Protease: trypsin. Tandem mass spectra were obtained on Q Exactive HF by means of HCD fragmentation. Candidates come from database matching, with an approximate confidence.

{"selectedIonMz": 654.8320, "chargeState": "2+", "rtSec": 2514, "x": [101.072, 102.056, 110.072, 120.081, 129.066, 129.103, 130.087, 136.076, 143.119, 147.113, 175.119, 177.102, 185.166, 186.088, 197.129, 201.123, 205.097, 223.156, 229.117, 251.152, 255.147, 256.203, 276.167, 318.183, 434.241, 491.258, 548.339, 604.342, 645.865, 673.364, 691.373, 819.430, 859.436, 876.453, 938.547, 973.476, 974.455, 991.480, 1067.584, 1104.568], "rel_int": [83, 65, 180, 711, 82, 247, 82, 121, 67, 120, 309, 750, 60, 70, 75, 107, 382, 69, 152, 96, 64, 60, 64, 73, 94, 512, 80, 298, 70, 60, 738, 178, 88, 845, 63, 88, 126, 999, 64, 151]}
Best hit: GFIDGQSLGGTTR
Probability correct: 0.99
Formula: C55H89N17O20
Precursor error: +1.9 ppm
Intensity explained: 81%
Neutral mass: 1307.649 Da
Order taken from the database: G1-F2, G10-T11
Labelled peaks: 991.48 (y10); 876.45 (y9); 177.10 (a2); 691.37 (y7); 120.08 (imm F); 491.26 (y5); 205.10 (b2); 175.12 (y1); 604.34 (y6); 819.43 (y8); 229.12 (internal ID); 1104.57 (y11); 974.46 (y10-NH3); 201.12 (internal SL); 434.24 (y4); 859.44 (y9-NH3); 973.48 (y10-H2O); 101.07 (imm Q); 318.18 (b3); 186.09 (internal GQ); 276.17 (y2); 673.36 (y7-H2O)